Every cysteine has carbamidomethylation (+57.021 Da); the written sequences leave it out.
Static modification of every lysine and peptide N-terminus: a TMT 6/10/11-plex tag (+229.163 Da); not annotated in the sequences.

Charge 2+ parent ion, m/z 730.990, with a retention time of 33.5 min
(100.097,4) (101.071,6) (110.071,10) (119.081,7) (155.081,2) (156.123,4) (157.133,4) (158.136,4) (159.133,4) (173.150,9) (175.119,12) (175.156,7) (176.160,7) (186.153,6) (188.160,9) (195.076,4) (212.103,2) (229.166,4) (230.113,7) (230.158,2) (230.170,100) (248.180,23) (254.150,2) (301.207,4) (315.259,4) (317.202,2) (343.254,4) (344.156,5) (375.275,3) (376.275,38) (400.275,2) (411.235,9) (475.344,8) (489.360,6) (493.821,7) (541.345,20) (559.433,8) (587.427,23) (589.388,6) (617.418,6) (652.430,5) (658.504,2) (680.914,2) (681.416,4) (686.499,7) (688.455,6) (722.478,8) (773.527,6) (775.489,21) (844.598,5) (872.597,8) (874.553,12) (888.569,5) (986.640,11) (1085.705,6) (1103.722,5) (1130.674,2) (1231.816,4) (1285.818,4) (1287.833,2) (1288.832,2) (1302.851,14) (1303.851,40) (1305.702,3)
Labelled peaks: 376.275 y1 +K | 475.344 y2 +V | 589.388 y3 +N | 688.455 y4 +V | 775.489 y5 +S | 874.553 y6 +V | 587.427 b1 +K | 686.499 b2 +V | 773.527 b3 +S | 872.597 b4 +V | 986.640 b5 +N | 493.821 b5^2 | 1085.705 b6 +V | 559.433 a1 | 658.504 a2 | 844.598 a4 | 722.478 parent-NH3^2 | 230.170 cleaved tag
Putative peptide: KVSVNVK (prob. 99%)
Mods: only the fixed ones
Calculated mass: 1459.9695 Da
Bonds covered: 6 of 6
Species: Oreochromis niloticus
Stretches of unproven order: none

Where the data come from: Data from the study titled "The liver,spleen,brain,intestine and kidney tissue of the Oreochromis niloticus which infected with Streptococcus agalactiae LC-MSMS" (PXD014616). The sample was obtained from Oreochromis niloticus niloticus. Sample conditions: fraction: 10. Enzymatic digestion was performed using trypsin. Note that the data were acquired on Q Exactive with HCD fragmentation.